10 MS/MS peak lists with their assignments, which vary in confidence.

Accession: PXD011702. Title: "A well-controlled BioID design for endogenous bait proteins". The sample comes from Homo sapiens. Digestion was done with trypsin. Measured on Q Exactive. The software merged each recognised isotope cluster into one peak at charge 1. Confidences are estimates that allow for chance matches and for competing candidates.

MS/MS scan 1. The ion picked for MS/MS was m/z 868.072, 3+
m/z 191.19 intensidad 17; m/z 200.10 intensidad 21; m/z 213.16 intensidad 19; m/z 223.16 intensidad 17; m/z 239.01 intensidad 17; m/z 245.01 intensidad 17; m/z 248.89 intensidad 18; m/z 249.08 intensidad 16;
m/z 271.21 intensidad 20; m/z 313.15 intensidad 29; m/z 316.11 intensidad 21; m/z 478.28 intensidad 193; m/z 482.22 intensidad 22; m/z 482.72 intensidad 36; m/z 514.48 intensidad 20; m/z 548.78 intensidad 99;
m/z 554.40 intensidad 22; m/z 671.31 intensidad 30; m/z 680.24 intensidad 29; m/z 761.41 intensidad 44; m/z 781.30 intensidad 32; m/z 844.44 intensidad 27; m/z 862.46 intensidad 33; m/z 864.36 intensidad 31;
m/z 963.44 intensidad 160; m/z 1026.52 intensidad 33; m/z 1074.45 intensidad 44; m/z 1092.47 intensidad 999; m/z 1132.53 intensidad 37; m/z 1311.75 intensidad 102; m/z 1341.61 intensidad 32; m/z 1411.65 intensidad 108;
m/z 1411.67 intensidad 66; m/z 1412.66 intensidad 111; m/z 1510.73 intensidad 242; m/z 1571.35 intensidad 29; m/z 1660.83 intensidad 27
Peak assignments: [(680.24, "y3"), (781.30, "y4"), (1092.47, "y7"), (478.28, "b5"), (761.41, "b7"), (862.46, "b8"), (548.78, "b10²⁺"), (1411.67, "b13"), (1510.73, "b14"), (1074.45, "y7-H2O"), (844.44, "b8-H2O"), (223.16, "a2"), (316.11, "int AED"), (1412.66, "b13 iso1")]
Call: HLGGIPWTYAEDAVPTLTPC[+305.0682]R
Chance of being right: 40%
Alternatives: none

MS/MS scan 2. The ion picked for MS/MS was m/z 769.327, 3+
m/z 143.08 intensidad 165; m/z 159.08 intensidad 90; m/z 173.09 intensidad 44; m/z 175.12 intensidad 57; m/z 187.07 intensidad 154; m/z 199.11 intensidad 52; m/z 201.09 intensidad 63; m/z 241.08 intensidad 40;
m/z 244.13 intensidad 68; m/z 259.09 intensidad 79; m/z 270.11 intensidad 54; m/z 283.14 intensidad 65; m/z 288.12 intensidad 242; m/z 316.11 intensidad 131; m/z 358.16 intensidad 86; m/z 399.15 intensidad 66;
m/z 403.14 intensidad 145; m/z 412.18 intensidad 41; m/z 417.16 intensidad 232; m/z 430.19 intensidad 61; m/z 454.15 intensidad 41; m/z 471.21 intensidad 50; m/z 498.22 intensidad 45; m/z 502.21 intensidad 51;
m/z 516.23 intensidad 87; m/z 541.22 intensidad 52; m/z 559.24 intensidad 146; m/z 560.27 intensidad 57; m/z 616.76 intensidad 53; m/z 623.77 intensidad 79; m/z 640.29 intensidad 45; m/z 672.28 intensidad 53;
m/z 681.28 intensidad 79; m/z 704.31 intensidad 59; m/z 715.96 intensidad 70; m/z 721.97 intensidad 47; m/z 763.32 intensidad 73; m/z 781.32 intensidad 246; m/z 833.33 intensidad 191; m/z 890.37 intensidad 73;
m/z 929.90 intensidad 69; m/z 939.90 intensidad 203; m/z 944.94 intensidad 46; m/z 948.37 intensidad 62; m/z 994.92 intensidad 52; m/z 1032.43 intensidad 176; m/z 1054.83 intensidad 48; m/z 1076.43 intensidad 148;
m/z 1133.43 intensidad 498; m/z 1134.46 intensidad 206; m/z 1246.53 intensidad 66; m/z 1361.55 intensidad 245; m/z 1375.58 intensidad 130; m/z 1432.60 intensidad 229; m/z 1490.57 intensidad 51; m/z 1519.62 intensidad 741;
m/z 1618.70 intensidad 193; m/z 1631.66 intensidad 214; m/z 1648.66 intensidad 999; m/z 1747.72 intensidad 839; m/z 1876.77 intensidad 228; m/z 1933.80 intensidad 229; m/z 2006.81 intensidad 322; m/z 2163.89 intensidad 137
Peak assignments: [(175.12, "y1"), (833.33, "y4"), (948.37, "y5"), (1076.43, "y7"), (1133.43, "y8"), (1246.53, "y9"), (623.77, "y9²⁺"), (1361.55, "y10"), (681.28, "y10²⁺"), (1490.57, "y11"), (781.32, "y12²⁺"), (1648.66, "y13"), (1747.72, "y14"), (1876.77, "y15"), (2163.89, "y18"), (721.97, "y18³⁺"), (143.08, "b2"), (244.13, "b3"), (430.19, "b5"), (559.24, "b6"), (672.28, "y10-H2O²⁺"), (1631.66, "y13-NH3"), (929.90, "y15-H2O²⁺"), (994.92, "y16-NH3²⁺"), (283.14, "b4-H2O"), (412.18, "b5-H2O"), (541.22, "b6-H2O"), (640.29, "b7-H2O"), (763.32, "prec-H2O³⁺"), (159.08, "int TG"), (173.09, "int AT"), (187.07, "int GE"), (201.09, "int AE"), (241.08, "int EE-H2O"), (259.09, "int EE"), (270.11, "int TGE-H2O"), (288.12, "int TGE"), (316.11, "int GEE"), (358.16, "int EEV"), (403.14, "int SAED"), (417.16, "int TGEE")]
Call: AATGEEVSAEDLGGADLHC[+305.0682]R
Chance of being right: 40%
Alternatives: none

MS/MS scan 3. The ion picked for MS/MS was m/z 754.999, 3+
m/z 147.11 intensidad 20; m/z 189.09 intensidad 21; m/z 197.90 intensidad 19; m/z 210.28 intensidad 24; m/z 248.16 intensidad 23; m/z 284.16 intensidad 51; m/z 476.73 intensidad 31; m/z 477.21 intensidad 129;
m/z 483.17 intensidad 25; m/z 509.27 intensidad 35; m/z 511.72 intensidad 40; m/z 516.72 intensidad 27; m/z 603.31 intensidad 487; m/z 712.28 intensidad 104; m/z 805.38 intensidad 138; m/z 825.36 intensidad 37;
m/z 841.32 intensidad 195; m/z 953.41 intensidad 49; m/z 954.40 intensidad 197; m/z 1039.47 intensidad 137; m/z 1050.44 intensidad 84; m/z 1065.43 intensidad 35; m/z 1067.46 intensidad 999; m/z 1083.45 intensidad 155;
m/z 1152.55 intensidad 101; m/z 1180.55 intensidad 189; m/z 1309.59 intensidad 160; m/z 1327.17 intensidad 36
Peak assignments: [(147.11, "y1"), (841.32, "y6"), (954.40, "y7"), (1083.45, "y8"), (953.41, "b9"), (477.21, "b9²⁺"), (1067.46, "b10"), (1180.55, "b11"), (1309.59, "b12"), (1065.43, "y8-H2O"), (1050.44, "b10-NH3"), (1039.47, "a10"), (1152.55, "a11")]
Call: TGVHHYSGNNIELGTAC[+305.0682]GK
Chance of being right: 35%
Alternatives: none

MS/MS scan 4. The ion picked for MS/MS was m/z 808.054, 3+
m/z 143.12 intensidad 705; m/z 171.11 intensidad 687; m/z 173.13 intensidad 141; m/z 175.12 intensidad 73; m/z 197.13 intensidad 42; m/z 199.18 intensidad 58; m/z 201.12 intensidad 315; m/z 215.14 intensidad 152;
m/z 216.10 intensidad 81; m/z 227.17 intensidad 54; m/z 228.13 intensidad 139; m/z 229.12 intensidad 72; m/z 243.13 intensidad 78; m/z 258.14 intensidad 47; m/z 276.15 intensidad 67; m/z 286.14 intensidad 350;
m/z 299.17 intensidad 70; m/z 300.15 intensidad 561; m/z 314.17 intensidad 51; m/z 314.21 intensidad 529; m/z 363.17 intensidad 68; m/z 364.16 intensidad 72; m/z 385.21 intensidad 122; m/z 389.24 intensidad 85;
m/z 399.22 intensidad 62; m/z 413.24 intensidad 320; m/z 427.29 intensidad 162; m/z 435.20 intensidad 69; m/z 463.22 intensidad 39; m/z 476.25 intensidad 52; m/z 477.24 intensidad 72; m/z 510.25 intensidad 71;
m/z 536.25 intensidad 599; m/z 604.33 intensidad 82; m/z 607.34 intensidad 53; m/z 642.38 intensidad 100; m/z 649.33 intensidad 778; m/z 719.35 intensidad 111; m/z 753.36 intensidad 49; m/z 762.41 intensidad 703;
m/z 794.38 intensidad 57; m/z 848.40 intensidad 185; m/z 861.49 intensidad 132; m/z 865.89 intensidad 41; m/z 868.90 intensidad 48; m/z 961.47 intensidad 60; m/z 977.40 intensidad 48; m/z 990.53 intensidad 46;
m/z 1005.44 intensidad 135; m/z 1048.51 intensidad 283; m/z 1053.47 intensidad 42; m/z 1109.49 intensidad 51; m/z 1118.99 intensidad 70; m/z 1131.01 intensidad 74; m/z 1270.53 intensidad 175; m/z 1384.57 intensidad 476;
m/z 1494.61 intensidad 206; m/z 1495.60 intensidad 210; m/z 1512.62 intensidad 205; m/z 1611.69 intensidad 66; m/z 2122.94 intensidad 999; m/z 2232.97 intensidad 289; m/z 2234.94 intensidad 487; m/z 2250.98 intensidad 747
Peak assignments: [(276.15, "y2"), (389.24, "y3"), (604.33, "y5"), (719.35, "y6"), (848.40, "y7"), (961.47, "y8"), (1048.51, "y9"), (1270.53, "y10"), (1384.57, "y11"), (1512.62, "y12"), (1611.69, "y13"), (171.11, "b2"), (300.15, "b3"), (413.24, "b4"), (258.14, "y2-H2O"), (1494.61, "y12-H2O"), (1495.60, "y12-NH3"), (143.12, "a2"), (286.14, "int LGD"), (385.21, "int GDIV"), (399.22, "int LLGD")]
Call: AVELLGDIVQNC[+119.0041]SLEDSQIEK
Chance of being right: 40%
Alternatives: none

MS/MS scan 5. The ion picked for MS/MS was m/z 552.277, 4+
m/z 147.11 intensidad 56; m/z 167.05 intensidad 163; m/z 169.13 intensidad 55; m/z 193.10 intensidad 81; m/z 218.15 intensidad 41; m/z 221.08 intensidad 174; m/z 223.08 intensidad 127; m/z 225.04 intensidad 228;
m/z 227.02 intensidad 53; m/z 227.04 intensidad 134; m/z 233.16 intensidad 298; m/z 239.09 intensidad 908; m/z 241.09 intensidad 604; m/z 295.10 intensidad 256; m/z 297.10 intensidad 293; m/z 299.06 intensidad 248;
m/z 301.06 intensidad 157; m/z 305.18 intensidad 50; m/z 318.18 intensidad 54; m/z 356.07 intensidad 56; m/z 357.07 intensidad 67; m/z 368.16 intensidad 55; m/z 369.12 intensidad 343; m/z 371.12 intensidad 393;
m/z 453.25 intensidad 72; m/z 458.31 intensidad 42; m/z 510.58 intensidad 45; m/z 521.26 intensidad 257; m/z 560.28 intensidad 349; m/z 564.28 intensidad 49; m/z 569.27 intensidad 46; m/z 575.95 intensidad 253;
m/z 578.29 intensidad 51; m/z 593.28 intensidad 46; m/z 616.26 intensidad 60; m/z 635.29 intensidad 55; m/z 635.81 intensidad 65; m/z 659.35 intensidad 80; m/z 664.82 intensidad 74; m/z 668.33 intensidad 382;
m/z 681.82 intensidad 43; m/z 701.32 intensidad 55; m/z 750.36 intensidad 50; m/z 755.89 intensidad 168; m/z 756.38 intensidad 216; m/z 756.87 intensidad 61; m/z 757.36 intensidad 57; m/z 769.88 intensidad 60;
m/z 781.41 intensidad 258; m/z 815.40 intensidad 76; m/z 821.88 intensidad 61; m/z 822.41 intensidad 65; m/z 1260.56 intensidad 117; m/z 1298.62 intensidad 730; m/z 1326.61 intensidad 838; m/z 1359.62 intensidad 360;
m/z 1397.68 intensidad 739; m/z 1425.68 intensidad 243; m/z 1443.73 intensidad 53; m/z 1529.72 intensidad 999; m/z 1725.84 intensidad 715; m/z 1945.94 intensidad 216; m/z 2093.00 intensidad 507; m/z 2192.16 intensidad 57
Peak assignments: none made
Call: none found

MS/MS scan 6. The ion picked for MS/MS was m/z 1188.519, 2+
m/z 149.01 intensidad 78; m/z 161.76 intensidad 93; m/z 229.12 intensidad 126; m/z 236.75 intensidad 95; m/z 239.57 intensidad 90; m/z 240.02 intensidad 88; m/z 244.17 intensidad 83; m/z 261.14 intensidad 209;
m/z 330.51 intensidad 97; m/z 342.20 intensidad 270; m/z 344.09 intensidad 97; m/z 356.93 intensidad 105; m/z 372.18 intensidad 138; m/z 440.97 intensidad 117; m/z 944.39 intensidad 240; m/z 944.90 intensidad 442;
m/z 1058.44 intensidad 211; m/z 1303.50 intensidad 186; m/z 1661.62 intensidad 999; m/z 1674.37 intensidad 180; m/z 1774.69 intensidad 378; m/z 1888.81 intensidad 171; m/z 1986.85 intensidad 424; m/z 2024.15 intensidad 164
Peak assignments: [(261.14, "y2"), (1303.50, "b10"), (1661.62, "b14"), (1774.69, "b15"), (944.39, "b16²⁺"), (1986.85, "b17"), (1058.44, "b18²⁺"), (372.18, "y3-H2O"), (229.12, "int DL"), (342.20, "int DLL"), (944.90, "b16²⁺ iso1")]
Call: SVHC[+305.0682]QAGDTVGEGDLLVELE
Chance of being right: 35%
Alternatives: none

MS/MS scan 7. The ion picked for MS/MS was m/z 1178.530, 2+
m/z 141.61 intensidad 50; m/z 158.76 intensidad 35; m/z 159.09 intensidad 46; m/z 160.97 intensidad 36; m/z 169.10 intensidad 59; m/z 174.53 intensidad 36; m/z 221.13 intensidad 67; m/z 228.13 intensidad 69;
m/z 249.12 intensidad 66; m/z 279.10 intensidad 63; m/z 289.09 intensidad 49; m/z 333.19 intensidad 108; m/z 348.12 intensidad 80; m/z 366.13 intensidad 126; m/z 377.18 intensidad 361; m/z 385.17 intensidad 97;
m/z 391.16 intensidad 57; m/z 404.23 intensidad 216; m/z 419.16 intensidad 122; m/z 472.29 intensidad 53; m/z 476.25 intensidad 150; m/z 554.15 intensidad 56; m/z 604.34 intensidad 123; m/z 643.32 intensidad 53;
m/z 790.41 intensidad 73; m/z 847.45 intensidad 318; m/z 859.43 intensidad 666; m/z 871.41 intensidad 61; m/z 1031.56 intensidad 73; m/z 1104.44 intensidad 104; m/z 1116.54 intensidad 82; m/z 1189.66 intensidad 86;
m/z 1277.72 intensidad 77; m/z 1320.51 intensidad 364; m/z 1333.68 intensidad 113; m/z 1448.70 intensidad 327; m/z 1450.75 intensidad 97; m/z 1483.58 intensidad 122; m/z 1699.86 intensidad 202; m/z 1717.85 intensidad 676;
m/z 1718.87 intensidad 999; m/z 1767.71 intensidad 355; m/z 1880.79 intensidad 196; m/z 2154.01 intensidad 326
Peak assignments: [(1104.44, "y7"), (1320.51, "y9"), (1483.58, "y10"), (1767.71, "y13"), (1880.79, "y14"), (249.12, "b2"), (377.18, "b3"), (476.25, "b4"), (221.13, "a2")]
Call: TFQVLGNLYSEGDC[+305.0682]TYLK
Chance of being right: 35%
Alternatives: none

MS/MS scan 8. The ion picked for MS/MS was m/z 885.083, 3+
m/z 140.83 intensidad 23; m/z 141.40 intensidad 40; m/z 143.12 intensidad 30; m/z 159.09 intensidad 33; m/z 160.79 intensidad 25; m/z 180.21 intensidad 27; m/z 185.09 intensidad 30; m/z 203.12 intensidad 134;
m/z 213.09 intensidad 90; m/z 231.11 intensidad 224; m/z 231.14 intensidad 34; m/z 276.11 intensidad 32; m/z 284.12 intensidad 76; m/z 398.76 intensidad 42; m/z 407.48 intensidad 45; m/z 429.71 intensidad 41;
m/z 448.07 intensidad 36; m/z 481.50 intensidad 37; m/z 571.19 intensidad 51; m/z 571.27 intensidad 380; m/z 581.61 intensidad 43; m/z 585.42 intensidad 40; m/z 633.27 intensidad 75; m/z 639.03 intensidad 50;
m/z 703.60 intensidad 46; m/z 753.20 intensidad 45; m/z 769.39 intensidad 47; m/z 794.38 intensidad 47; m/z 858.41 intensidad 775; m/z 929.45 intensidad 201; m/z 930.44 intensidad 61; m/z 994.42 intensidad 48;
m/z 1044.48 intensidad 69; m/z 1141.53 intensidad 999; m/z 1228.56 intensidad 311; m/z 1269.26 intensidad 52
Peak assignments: [(858.41, "y8"), (429.71, "y8²⁺"), (929.45, "y9"), (1044.48, "y10"), (1141.53, "y11"), (571.27, "y11²⁺"), (1228.56, "y12"), (231.11, "b2"), (994.42, "b8"), (203.12, "a2"), (185.09, "int PS"), (213.09, "int PD"), (284.12, "int PDA"), (159.09, "immonium W")]
Call: MVMPSWFDLM(ox)GLSPDAPEDEAGIK selected as M+1
Chance of being right: 75%
Alternatives: MVM(ox)PSWFDLMGLSPDAPEDEAGIK selected as M+1 (10%); MVMPSW(ox)FDLMGLSPDAPEDEAGIK selected as M+1 (5%)
Protein match: Acyl-protein thioesterase 2 (LYPLA2, O95372)

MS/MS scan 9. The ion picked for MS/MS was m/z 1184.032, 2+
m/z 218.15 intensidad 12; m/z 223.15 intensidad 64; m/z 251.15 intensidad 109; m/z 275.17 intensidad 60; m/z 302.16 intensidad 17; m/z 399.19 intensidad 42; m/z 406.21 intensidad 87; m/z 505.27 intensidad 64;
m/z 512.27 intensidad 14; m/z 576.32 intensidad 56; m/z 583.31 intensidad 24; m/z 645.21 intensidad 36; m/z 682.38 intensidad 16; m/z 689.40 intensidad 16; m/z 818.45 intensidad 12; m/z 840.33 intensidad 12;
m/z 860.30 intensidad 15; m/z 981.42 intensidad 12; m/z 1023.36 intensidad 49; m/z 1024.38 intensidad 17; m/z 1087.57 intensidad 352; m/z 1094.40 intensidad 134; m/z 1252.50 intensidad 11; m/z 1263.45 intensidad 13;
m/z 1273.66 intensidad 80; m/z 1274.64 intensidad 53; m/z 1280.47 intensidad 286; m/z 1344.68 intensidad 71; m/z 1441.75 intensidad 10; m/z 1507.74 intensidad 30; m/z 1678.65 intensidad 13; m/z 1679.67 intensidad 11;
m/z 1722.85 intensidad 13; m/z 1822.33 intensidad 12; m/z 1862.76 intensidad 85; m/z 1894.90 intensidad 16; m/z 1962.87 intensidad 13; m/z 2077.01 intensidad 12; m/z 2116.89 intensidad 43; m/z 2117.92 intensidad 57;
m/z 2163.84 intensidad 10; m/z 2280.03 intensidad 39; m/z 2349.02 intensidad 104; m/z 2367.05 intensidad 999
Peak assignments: [(218.15, "y2"), (275.17, "y3"), (406.21, "y4"), (505.27, "y5"), (576.32, "y6"), (689.40, "y7"), (818.45, "y8"), (1087.57, "y11"), (1273.66, "y12"), (1344.68, "y13"), (1507.74, "y14"), (1722.85, "y16"), (1894.90, "y18"), (2116.89, "y19"), (251.15, "b2"), (645.21, "b5"), (860.30, "b7"), (1023.36, "b8"), (1094.40, "b9"), (1280.47, "b10"), (1678.65, "b14"), (1862.76, "b16"), (981.42, "b17²⁺"), (1263.45, "b10-NH3"), (223.15, "a2"), (2367.05, "prec"), (399.19, "int PTAE"), (512.27, "int PTAEI"), (583.31, "int PTAEIA")]
Call: HLC[+119.0041]GDTNYAWPTAEIAVMGAK
Chance of being right: 40%
Alternatives: none

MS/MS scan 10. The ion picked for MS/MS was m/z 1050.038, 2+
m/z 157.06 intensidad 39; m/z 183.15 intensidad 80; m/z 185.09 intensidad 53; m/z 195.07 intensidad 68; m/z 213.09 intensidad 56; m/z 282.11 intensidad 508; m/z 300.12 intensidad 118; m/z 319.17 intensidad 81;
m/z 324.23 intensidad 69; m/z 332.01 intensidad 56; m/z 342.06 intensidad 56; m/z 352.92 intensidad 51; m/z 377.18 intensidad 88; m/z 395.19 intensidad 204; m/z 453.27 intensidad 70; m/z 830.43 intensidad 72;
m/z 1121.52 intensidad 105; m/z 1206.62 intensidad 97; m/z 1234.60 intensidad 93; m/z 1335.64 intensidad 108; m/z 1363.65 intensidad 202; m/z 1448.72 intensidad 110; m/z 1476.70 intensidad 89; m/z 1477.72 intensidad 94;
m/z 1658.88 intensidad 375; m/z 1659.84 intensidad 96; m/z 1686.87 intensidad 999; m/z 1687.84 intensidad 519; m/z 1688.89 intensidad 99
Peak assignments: [(319.17, "y3"), (1121.52, "y10"), (1234.60, "y11"), (1363.65, "y12"), (1686.87, "y15"), (213.09, "b2"), (300.12, "b3"), (195.07, "b2-H2O"), (282.11, "b3-H2O"), (395.19, "b4-H2O"), (1448.72, "b13-NH3"), (185.09, "a2"), (324.23, "int LPL"), (453.27, "int PLLE")]
Call: DPSLPLLELQDIMT(fo)SVSGR
Chance of being right: 20%
Alternatives: DPSLPLLELQDIMTS(fo)VSGR (15%)